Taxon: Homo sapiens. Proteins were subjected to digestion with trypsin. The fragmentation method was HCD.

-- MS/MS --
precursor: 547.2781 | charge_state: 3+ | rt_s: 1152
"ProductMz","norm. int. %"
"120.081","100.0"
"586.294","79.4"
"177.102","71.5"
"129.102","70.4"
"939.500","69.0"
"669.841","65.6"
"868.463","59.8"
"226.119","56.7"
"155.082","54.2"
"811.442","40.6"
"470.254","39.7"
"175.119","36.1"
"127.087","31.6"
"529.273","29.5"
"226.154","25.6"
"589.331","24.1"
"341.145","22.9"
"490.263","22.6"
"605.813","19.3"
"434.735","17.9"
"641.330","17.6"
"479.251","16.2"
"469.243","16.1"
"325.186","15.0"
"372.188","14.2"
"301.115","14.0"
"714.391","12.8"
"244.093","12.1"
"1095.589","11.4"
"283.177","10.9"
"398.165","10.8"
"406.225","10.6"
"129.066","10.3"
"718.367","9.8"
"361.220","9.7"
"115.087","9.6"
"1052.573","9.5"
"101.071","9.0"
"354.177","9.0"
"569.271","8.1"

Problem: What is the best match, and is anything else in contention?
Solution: GFPGADGVAGPKGPAGER (confidence 0.99)

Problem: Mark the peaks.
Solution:
imm. F: 120.081
y6: 586.294
a2: 177.102
y10: 939.500
y15++: 669.841
y9: 868.463
int(PGA): 226.119
int(PG): 155.082
y8: 811.442
y10++: 470.254
y1: 175.119
int(PG-CO): 127.087
y5: 529.273
int(PK): 226.154
int(PGAD): 341.145
y13++: 605.813
y9++: 434.735
y14++: 641.330
y16+++: 479.251
int(VAGP): 325.186
int(GADG): 301.115
y7: 714.391
int(GAD): 244.093
y12: 1095.589
int(GPK): 283.177
int(PGADG): 398.165
y8++: 406.225
int(GA): 129.066
y16++: 718.367
int(GA-CO): 101.071
y6-NH3: 569.271